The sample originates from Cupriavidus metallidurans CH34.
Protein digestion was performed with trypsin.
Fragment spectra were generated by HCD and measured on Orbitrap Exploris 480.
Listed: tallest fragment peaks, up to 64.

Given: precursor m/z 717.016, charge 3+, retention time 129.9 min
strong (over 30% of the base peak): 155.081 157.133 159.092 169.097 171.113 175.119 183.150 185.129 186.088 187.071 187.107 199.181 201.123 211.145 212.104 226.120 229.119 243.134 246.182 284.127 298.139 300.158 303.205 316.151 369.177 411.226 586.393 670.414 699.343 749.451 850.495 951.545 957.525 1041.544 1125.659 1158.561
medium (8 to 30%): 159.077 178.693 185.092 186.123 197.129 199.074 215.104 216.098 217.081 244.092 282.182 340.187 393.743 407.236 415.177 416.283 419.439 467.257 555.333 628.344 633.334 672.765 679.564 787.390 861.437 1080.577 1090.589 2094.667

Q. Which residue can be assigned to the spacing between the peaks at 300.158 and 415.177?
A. The interval measures 115.019 and matches aspartate (D), residue mass 115.027.

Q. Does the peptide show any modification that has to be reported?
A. No, none to report.

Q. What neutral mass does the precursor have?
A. Result 2148.026 Da; calc: (m/z − 1.00728) × 3.

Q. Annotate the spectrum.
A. {"159.077": "a2", "187.071": "b2", "246.182": "y2", "300.158": "b3", "303.205": "y3", "415.177": "b4", "416.283": "y4", "586.393": "y6", "749.451": "y7", "850.495": "y8", "951.545": "y9", "1080.577": "y10"}

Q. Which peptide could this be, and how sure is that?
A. ADIDYGFSEAETTYGIIGVK, probability 0.99

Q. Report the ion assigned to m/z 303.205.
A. The signal at m/z 303.205 corresponds to y3, namely the last 3 residues (GVK), charge 1+.

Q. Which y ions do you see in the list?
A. y2, y3, y4, y6, y7, y8, y9 and y10.

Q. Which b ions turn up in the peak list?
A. b2, b3 and b4.